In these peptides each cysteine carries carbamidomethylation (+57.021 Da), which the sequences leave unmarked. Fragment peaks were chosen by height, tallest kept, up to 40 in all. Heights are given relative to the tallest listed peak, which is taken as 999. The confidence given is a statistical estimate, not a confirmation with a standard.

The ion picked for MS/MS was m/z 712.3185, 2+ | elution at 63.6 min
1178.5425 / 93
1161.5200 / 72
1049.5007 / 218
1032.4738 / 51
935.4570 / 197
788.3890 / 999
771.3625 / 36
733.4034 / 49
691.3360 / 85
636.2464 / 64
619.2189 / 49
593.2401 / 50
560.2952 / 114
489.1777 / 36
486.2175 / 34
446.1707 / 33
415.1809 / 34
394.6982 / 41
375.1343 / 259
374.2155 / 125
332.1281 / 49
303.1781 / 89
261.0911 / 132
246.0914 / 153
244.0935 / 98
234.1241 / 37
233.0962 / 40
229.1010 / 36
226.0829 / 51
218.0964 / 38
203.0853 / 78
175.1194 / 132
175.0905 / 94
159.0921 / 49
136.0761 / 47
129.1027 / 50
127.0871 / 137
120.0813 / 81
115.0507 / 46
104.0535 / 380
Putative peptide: [Carbamyl]-AMENFPMWAGAR (prob. 0.85); else something unlisted (prob. 0.15)
Modifications: carbamylation on the N-terminus
Molecular formula: C62H90N18O17S2
Intensity explained: 86%
Cleavages seen: 10 of 11
Source protein: Pyruvate:ferredoxin oxidoreductase, alpha subunit (porA, A0A0S4KTI0)
Protein's organism: Candidatus Nitrospira
Precursor neutral mass: 1422.622 Da
Stretches of unproven order: G10-A11
Peaks accounted for:
1178.5425 / 93 y10
1161.5200 / 72 y10-NH3
1049.5007 / 218 y9
1032.4738 / 51 y9-NH3
935.4570 / 197 y8
788.3890 / 999 y7
771.3625 / 36 y7-NH3
733.4034 / 49 n/a
691.3360 / 85 y6
636.2464 / 64 b5
619.2189 / 49 b5-NH3
593.2401 / 50 n/a
560.2952 / 114 y5
489.1777 / 36 b4
486.2175 / 34 internal-PMWA
446.1707 / 33 n/a
415.1809 / 34 internal-PMW
394.6982 / 41 y7++
375.1343 / 259 b3
374.2155 / 125 y4
332.1281 / 49 n/a
303.1781 / 89 y3
261.0911 / 132 internal-ME
246.0914 / 153 b2
244.0935 / 98 internal-EN
234.1241 / 37 n/a
233.0962 / 40 internal-ME-CO
229.1010 / 36 internal-PM
226.0829 / 51 internal-EN-H2O
218.0964 / 38 a2
203.0853 / 78 n/a
175.1194 / 132 y1
175.0905 / 94 n/a
159.0921 / 49 imm. W
136.0761 / 47 n/a
129.1027 / 50 n/a
127.0871 / 137 n/a
120.0813 / 81 imm. F
115.0507 / 46 b1
104.0535 / 380 imm. M

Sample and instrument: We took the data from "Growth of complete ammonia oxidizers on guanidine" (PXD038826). Material from Candidatus Nitrospira inopinata was analysed. The protein sample was treated with trypsin for digestion. The measurements used Q Exactive HF as the mass spectrometer and HCD for fragmentation.